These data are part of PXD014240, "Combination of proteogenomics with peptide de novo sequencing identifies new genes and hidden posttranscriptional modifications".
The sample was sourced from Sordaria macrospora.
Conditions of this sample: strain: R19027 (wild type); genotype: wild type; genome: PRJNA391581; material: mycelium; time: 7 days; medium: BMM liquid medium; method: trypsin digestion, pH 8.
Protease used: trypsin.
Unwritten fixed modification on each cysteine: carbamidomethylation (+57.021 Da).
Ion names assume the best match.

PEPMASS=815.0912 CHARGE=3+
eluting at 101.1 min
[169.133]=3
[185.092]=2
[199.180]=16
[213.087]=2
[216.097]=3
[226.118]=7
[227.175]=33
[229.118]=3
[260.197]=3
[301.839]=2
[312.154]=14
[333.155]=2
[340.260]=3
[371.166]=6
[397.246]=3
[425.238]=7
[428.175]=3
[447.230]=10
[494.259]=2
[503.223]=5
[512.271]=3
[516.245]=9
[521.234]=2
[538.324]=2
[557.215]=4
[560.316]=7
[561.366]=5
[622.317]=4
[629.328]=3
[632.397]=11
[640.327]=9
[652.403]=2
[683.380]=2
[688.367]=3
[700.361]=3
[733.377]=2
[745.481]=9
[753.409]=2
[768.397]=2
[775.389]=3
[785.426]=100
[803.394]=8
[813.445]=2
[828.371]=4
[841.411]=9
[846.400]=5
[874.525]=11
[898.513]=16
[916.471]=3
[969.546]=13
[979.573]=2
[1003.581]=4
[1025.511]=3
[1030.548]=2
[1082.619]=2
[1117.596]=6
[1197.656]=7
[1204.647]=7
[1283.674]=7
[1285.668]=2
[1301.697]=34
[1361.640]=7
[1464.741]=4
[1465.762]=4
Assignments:
internal GSA 216.097
b(3) 333.155
y(5) 447.230
b(5)-H2O 503.223
internal PFGVD 516.245
b(5) 521.234
y(6) 560.316
internal PFGVDL 629.328
y(7) 688.367
y(8)-NH3 768.397
y(8) 785.426
b(8) 846.400
y(9) 898.513
y(10) 969.546
y(11) 1082.619
y(12) 1197.656
b(13) 1361.640
Rank 1: ANFTSPDLPFGVDLALPQIGGSAR (90%)
Molecular formula: C110H171N29O34
Theoretical neutral mass: 2442.2543 Da
Mass error: -1.0 ppm
Share of listed intensity explained: 41%
Cleavages seen: 11 of 23
Protein's organism: Sordaria macrospora
Neutral mass: 2442.252 Da
Order taken from the database: A1-F3, T4-S5, P6-L8, P9-V12, G20-R24
Likely interfering peptide: ILIPVDLSQYPSNEELASTLLK (3+, m/z 815.11): b(2) 227.175, y(2) 260.197, b(3) 340.260, y(6) 632.397, y(7) 745.481, y(8) 874.525, y(11) 1204.647, y(12) 1301.697